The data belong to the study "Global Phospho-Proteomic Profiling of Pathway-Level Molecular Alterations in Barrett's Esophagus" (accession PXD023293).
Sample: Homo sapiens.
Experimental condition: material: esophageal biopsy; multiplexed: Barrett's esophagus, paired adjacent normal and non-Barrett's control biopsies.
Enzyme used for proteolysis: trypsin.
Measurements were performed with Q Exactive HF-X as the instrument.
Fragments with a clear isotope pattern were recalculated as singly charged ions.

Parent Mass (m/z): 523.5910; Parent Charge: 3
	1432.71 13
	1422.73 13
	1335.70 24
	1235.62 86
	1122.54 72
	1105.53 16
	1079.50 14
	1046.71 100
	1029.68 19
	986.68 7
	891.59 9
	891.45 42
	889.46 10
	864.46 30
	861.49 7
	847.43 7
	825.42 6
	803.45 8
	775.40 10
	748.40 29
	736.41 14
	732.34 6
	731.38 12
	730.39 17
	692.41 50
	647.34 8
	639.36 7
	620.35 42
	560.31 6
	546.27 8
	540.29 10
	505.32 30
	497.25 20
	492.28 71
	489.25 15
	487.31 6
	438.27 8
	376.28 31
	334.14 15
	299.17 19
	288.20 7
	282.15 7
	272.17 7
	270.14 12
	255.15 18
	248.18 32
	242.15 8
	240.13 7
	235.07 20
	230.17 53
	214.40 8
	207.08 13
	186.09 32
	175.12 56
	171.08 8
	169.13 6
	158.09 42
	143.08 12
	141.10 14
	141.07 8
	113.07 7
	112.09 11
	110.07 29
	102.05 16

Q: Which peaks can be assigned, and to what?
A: 175.12 [y1 +R] | 692.41 [y3 +C[Carbamidomethyl]K[TMT6plex]] | 864.46 [y5 +GD] | 497.25 [y6 2+ +E] | 1122.54 [y7 +E] | 1235.62 [y8 +I] | 235.07 [b2 +M[Oxidation]S] | 334.14 [b3 +V] | 158.09 [y1-NH3] | 847.43 [y5-NH3] | 171.08 [b2-CH4SO] | 270.14 [b3-CH4SO] | 207.08 [a2] | 102.05 [immonium E] | 112.09 [immonium R-NH3] | 230.17 [cleaved tag]

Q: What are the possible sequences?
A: {"M[Oxidation]SVIEEGDC[Carbamidomethyl]K[TMT6plex]R": "near certain, 99%"}

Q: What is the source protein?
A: Glycogen phosphorylase, brain form (PYGB, P11216), residues 429 to 439.